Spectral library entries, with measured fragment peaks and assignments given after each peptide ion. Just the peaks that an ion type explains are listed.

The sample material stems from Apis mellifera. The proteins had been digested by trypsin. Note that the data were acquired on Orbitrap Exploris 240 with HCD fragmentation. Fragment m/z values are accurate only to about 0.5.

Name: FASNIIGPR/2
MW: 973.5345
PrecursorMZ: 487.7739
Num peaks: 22
157.17 123 y1-H2O+
175.21 321 y1+
191.20 848 a2+
201.21 308 b2-H2O+
219.16 464 b2+
255.24 220 y2-NH3+
272.21 163 y2+
288.29 86 b3-H2O+
312.26 355 y3-NH3+
329.20 472 y3+
402.29 151 b4-H2O+
425.27 127 y4-NH3+
442.35 756 y4+
443.33 172 y4+ iso1
555.43 253 y5+
618.42 391 a6+
669.49 238 y6+
670.40 92 y6+ iso1
756.50 999 y7+
757.52 363 y7+ iso1
827.56 397 y8+
828.57 198 y8+ iso1
Est. probability: 99%

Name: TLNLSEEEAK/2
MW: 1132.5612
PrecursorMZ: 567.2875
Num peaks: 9
129.20 167 y1-H2O+
147.16 215 y1+
187.13 999 a2+
200.20 97 y2-H2O+
215.18 207 b2+
329.24 102 b3+
347.17 43 y3+
476.21 55 y4+
692.37 58 y6+
Est. probability: 99%

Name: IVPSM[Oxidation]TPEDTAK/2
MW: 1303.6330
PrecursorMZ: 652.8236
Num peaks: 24
129.19 136 y1-H2O+
147.16 192 y1+
185.23 999 a2+
201.22 79 y2-NH3+
213.23 233 b2+
218.23 97 y2+
319.32 228 y3+
434.26 142 y4+
435.32 49 y4+ iso1
537.83 120 y10-H2O++
546.72 380 y10++
563.37 49 y5+
660.42 612 y6+
661.43 202 y6+ iso1
743.40 46 y7-H2O+
761.42 294 y7+
762.32 65 y7+ iso1
908.52 181 y8+
909.49 89 y8+ iso1
977.51 63 y9-H2O+
995.54 385 y9+
996.51 190 y9+ iso1
1092.55 269 y10+
1093.52 176 y10+ iso1
Est. probability: 99%

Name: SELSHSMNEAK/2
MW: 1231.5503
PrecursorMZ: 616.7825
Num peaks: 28
110.23 663 imm. H
129.21 930 y1-H2O+
147.22 862 y1+
189.15 609 a2+
200.17 110 y2-H2O+ or b2-NH3+
201.19 152 y2-NH3+
217.15 999 b2+
218.22 667 y2+
312.18 104 b3-H2O+
321.30 372 b6++
329.23 120 y3-H2O+
330.27 144 b3+
417.16 113 b4+
452.35 93 y8++
461.28 162 y4+
554.29 146 b5+
592.33 262 y5+
641.38 144 b6+
662.33 130 y6-NH3+
679.35 435 y6+
680.43 146 y6+ iso1
799.41 99 y7-NH3+
816.44 341 y7+
886.42 147 b8+
903.50 418 y8+
904.51 219 y8+ iso1
1015.60 139 b9+
1016.56 179 y9+
Est. probability: 99%

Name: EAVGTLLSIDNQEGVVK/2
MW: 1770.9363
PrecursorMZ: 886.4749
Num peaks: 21
147.14 277 y1+
173.22 402 a2+
183.13 363 b2-H2O+
201.18 999 b2+
228.18 226 y2-H2O+
229.18 280 y2-NH3+
246.27 282 y2+
282.19 244 b3-H2O+
402.33 403 y4+
430.23 208 a5+
440.20 418 b5-H2O+
531.32 277 y5+
553.32 239 b6-H2O+
773.41 214 y7+
888.57 401 y8+
1001.62 309 y9+
1088.62 902 y10+
1089.63 301 y10+ iso1
1201.82 345 y11+
1202.75 183 y11+ iso1
1314.85 185 y12+
Est. probability: 99%

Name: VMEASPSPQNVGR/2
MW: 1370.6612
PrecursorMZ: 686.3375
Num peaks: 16
157.16 120 y1-H2O+
175.19 136 y1+
203.18 999 a2+
213.14 74 b2-H2O+
231.10 435 b2+
232.20 303 y2+
314.17 82 y3-NH3+
332.21 169 a3+
360.10 216 b3+
403.23 74 a4+
670.45 188 y6+
837.53 79 y8-NH3+
854.53 705 y8+
941.58 179 y9+
1012.52 150 y10+
1141.69 90 y11+
Est. probability: 99%